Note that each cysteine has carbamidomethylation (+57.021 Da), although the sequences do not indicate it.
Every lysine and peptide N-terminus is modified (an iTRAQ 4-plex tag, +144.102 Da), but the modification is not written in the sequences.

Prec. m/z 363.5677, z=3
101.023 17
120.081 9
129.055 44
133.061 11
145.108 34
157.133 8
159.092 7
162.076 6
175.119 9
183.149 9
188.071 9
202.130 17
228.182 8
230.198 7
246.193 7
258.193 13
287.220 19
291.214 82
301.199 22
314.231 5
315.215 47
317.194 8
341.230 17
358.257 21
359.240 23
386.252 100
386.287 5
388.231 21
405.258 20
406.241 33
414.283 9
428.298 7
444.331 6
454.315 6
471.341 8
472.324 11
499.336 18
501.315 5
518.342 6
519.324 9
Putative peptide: GLAIALDK
Est. probability: 0.99
Modified residues: only the fixed ones | Molecular formula: C44[13C]6H89N11[15N]2O13 | Calculated monoisotopic mass: 1087.6845 Da | Mass error: -2.9 ppm | Matched intensity: 57% | Bond coverage: 7 of 7 | Protein match: Glutathione hydrolase 1 proenzyme (Ggt1, Q60928) | Protein's organism: Mus musculus | Observed mass: 1087.681 Da | Order not fixed by the main ion series: none
Marked peaks: 291.21 y1, 406.24 y2, 519.32 y3, 202.13 b1, 315.22 b2, 386.25 b3, 499.34 b4, 388.23 y2-H2O, 501.32 y3-H2O, 287.22 a2, 358.26 a3, 471.34 a4, 145.11 tag ion

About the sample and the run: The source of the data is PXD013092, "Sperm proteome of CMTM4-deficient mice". Source organism: Mus musculus. Sample details: material: sperm; itraq mix: Cmtm4 knockout and wild type. Enzymatic digestion was performed using trypsin. Data were collected on Q Exactive.